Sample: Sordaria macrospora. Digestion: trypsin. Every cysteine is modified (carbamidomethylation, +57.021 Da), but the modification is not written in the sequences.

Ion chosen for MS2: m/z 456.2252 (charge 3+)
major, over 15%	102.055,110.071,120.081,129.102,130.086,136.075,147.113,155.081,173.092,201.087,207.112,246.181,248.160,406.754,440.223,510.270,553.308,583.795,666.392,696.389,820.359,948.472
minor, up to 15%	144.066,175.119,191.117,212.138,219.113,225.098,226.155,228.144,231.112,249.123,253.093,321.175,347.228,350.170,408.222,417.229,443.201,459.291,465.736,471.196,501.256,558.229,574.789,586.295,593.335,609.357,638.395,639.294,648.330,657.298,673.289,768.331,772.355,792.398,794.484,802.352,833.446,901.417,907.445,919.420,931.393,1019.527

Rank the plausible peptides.
AEFADHSVYVTK
Estimated probability: 0.99

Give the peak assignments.
102.055 imm(E), 110.071 imm(H), 120.081 imm(F), 129.102 y1-H2O, 130.086 y1-NH3, 136.075 imm(Y), 147.113 y1, 173.092 a2, 191.117 internal FA-CO, 201.087 b2, 219.113 internal FA, 225.098 internal HS, 248.160 y2, 253.093 internal DH, 347.228 y3, 350.170 internal SVY, 408.222 y7-H2O²⁺, 417.229 y7²⁺, 465.736 y8-H2O²⁺, 471.196 internal FADH, 501.256 y9-H2O²⁺, 510.270 y9²⁺, 574.789 y10-H2O²⁺, 583.795 y10²⁺, 609.357 y5, 696.389 y6, 833.446 y7, 948.472 y8, 1019.527 y9

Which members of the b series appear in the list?
b2.

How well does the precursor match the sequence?
Error in ppm: -2.0 (calculated m/z 456.2261).

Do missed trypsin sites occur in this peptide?
No missed cleavages.

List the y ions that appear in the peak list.
y1, y2, y3, y5, y6, y7, y8, y9 and y10.